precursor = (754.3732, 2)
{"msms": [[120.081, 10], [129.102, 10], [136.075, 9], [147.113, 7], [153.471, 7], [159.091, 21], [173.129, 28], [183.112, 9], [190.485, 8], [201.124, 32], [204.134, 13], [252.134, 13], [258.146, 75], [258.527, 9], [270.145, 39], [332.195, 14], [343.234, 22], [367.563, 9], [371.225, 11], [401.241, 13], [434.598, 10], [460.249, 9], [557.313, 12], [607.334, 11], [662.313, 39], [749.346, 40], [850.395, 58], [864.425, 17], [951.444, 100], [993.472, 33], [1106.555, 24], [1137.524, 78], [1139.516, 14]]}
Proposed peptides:
1. SLGLWTTSPESSSR, firm
Modifications: none
Monoisotopic mass: 1506.7314 Da
Precursor mass error: +0.3 ppm
Matched intensity: 61%
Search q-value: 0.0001
Taxon: Homo sapiens
Peak labels: 159.091 is imm W, 173.129 is a2, 183.112 is b2-H2O, 201.124 is b2, 258.146 is b3, 557.313 is b5, 662.313 is y6, 749.346 is y7, 850.395 is y8, 951.444 is y9, 1137.524 is y10
Looks chimeric with: ISSLLEEQFQQGK, 2+, precursor 753.89. Ions: 147.113 is y1, 204.134 is y2, 332.195 is y3, 401.241 is b4, 864.425 is y7, 993.472 is y8, 1106.555 is y9

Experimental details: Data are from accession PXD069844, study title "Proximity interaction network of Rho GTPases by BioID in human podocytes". The biological material was derived from Homo sapiens. Conditions of this sample: material: immortalized podocytes, streptavidin pulldown; treatment: BioID bait Rac1; genotype: nucleotide-free mutant. Proteins were digested with trypsin. What were the spectra measured on? Orbitrap Fusion.